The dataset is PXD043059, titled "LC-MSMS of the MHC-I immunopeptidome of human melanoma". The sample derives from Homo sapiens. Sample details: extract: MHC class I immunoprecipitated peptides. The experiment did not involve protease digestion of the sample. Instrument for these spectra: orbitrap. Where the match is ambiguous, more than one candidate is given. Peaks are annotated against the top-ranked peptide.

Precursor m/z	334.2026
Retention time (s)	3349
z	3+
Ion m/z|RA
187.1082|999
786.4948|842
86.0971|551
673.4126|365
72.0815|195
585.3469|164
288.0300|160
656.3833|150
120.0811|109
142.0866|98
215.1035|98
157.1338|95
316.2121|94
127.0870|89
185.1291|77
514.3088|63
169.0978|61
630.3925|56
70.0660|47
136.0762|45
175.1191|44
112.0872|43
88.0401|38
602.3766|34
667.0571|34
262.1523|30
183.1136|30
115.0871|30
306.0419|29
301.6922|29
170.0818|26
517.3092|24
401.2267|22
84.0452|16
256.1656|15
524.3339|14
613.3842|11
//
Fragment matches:
m/z 175.1191: y1
m/z 262.1523: y2
m/z 602.3766: y5
m/z 301.6922: y5++
m/z 673.4126: y6
m/z 786.4948: y7
m/z 215.1035: b2
m/z 401.2267: y3-NH3
m/z 514.3088: y4-NH3
m/z 585.3469: y5-NH3
m/z 656.3833: y6-NH3
m/z 88.0401: a1
m/z 187.1082: a2
m/z 157.1338: internal IA-CO
m/z 185.1291: internal IA
m/z 256.1656: internal IAA
m/z 72.0815: Imm-V
m/z 86.0971: Imm-L/I
m/z 112.0872: Imm-R-NH3
Rank 1: DVIAALRSR
Confidence in the match: 0.99
Modified residues: none; Precursor mass error: +3.4 ppm; Cleavages seen: 5 of 8; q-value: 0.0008; Organism: Homo sapiens